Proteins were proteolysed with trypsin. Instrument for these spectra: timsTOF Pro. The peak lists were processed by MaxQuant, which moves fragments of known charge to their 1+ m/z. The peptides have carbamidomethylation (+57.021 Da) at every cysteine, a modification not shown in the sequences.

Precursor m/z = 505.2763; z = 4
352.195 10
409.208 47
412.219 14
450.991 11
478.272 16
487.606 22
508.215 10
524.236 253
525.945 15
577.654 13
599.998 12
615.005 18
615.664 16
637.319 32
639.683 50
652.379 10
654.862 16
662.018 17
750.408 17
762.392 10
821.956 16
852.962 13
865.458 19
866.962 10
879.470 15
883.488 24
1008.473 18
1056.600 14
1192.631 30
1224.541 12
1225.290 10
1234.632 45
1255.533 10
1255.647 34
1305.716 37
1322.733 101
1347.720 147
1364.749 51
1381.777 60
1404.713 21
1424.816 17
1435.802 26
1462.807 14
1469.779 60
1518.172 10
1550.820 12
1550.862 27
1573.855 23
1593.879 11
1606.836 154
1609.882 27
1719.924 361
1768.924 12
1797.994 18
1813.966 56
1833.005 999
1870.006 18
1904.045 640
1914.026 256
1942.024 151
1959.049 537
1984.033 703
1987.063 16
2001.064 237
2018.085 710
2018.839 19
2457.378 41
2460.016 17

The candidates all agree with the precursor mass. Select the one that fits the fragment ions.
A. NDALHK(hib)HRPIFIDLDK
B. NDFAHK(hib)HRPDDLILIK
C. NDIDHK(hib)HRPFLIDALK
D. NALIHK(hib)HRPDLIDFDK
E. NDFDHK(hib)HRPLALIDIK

Answer: D, NALIHK(hib)HRPDLIDFDK. b and y ion matches: 2 for A, 1 for B, 1 for C, 13 for D and 1 for E.

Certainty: 0.90
Fragment assignments:
m/z 409.208: y3+
m/z 524.236: y4+
m/z 637.319: y5+
m/z 750.408: y6+
m/z 1255.647: y10+
m/z 1469.779: y11+
m/z 1606.836: y12+
m/z 1719.924: y13+
m/z 1833.005: y14+
m/z 1904.045: y15+
m/z 1056.600: b8+
m/z 1381.777: b11+
m/z 1609.882: b13+
m/z 883.488: b7-NH3+
m/z 1364.749: b11-NH3+
m/z 2018.085: precursor+